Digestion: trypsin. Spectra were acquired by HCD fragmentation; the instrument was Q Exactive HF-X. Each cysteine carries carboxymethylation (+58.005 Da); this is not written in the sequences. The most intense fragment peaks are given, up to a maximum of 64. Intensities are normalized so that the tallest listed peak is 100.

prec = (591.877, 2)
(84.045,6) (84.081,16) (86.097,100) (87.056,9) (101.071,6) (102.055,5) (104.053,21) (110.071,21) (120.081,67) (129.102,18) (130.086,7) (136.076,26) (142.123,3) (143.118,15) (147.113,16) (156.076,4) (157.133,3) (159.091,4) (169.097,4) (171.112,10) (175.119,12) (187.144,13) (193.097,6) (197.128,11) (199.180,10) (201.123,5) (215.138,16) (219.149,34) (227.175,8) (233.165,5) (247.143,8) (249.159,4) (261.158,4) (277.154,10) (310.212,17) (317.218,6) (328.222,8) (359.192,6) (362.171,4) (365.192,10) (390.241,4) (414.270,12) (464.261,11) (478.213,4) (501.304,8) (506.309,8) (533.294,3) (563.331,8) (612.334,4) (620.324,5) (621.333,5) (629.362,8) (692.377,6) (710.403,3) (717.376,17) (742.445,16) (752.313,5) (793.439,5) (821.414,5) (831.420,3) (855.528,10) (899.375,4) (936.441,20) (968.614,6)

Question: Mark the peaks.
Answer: imm. Q-17 (84.045); imm. K-17 (84.081); imm. L/I (86.097); imm. Q (101.071); y1-18 (129.102); y1-17 (130.086); y1 (147.113); a2 (187.144); b2-18 (197.128); b2 (215.138); b3-18 (310.212); y3 (317.218); b3 (328.222); y4 (414.270); y5 (501.304); y6-17 (612.334); y6 (629.362); y7 (742.445); y8 (855.528); y9 (968.614)

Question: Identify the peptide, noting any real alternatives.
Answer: ITLLLQSPAVK
Confidence: 99%
Likely co-fragmented peptide: NLHVVFTMNPSSEGLK, charge 3, m/z 591.64; its peaks: b3 (365.192); b4 (464.261); y5 (533.294); b5 (563.331); y6 (620.324); y7 (717.376); y8 (831.420)